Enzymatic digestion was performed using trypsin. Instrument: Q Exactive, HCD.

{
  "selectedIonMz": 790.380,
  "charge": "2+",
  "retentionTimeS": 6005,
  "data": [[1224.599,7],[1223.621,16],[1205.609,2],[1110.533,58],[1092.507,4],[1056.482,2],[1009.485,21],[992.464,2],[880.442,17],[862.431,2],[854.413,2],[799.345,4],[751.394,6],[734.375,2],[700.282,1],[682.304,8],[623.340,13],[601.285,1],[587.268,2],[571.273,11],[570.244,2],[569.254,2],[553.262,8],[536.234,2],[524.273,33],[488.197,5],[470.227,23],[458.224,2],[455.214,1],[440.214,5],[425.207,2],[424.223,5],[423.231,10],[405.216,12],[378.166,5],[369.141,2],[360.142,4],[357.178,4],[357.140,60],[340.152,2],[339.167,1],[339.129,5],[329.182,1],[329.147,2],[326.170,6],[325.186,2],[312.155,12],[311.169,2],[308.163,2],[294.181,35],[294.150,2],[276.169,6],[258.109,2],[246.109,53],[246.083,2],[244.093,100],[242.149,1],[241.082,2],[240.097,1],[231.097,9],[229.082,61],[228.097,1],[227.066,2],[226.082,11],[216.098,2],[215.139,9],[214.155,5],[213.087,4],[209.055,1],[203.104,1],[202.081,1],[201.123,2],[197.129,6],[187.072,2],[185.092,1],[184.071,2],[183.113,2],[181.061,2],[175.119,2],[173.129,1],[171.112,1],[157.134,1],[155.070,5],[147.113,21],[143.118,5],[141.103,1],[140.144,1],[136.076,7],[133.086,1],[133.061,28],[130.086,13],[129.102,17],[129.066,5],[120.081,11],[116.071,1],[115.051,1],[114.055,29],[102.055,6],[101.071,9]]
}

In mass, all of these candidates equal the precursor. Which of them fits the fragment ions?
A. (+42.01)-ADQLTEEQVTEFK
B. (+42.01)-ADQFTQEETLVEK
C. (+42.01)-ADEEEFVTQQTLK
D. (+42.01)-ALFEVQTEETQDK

Result: A, (+42.01)-ADQLTEEQVTEFK. Matches among the b and y ions: 15 for A, 6 for B, 3 for C and 2 for D.

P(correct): 99%
Ions assigned: 101.071 = immonium Q, 102.055 = immonium E, 114.055 = b1, 120.081 = immonium F, 129.102 = y1-H2O, 130.086 = y1-NH3, 147.113 = y1, 173.129 = int VT-CO, 183.113 = int VT-H2O, 197.129 = int LT-H2O, 201.123 = int VT, 203.104 = int TE-CO, 213.087 = int TE-H2O, 214.155 = int QL-CO, 215.139 = int LT, 216.098 = int DQ-CO, 229.082 = b2, 231.097 = int TE, 240.097 = int EQ-H2O, 242.149 = int QL, 244.093 = int DQ, 258.109 = int EQ, 276.169 = y2-H2O, 294.181 = y2, 311.169 = int QVT-H2O, 329.147 = a3, 329.182 = int QVT, 339.129 = b3-H2O, 357.140 = b3, 357.178 = int DQL, 360.142 = int TEE, 378.166 = int TEF, 405.216 = y3-H2O, 458.224 = int DQLT, 470.227 = b4, 488.197 = int TEEQ, 524.273 = y4, 553.262 = b5-H2O, 571.273 = b5, 623.340 = y5, 682.304 = b6-H2O, 734.375 = y6-NH3, 751.394 = y6, 862.431 = y7-H2O, 880.442 = y7, 992.464 = y8-NH3, 1009.485 = y8, 1056.482 = b9, 1110.533 = y9, 1205.609 = y10-H2O, 1223.621 = y10